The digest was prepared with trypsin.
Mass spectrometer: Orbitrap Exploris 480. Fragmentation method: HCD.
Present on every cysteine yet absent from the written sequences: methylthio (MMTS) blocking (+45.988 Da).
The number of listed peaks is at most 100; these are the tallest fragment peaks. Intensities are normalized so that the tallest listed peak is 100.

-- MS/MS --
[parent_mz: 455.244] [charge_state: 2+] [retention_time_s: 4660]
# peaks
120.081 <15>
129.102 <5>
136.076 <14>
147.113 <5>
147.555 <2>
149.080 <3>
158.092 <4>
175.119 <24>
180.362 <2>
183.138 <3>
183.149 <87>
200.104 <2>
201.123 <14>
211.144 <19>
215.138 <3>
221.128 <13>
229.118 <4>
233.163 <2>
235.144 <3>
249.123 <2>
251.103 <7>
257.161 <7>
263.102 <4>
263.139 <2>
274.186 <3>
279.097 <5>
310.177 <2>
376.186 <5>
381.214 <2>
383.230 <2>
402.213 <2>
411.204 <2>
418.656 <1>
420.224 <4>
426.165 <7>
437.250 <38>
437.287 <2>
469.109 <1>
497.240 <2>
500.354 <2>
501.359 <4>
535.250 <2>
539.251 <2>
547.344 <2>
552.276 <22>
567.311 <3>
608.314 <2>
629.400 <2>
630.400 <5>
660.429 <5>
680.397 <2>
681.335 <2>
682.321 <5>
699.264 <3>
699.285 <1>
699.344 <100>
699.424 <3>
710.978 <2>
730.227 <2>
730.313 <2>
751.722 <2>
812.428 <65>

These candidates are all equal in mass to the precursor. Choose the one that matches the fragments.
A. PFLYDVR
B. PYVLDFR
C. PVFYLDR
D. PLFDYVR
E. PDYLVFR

D
Matched b and y fragment ions: 4 for A, 2 for B, 2 for C, 7 for D and 2 for E.

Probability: 90%
Runners-up: PIFDYVR, 10%
Labelled peaks (top candidate):
120.081,Imm-F
136.076,Imm-Y
158.092,y1-NH3
175.119,y1
183.149,a2
211.144,b2
235.144,int YV-CO
251.103,int DY-CO
257.161,y2-NH3
263.102,int FD
263.139,int YV
274.186,y2
279.097,int DY
376.186,int LFD
420.224,y3-NH3
426.165,int FDY
437.250,y3
535.250,y4-NH3
539.251,int LFDY
552.276,y4
681.335,y5-H2O
682.321,y5-NH3
699.344,y5
812.428,y6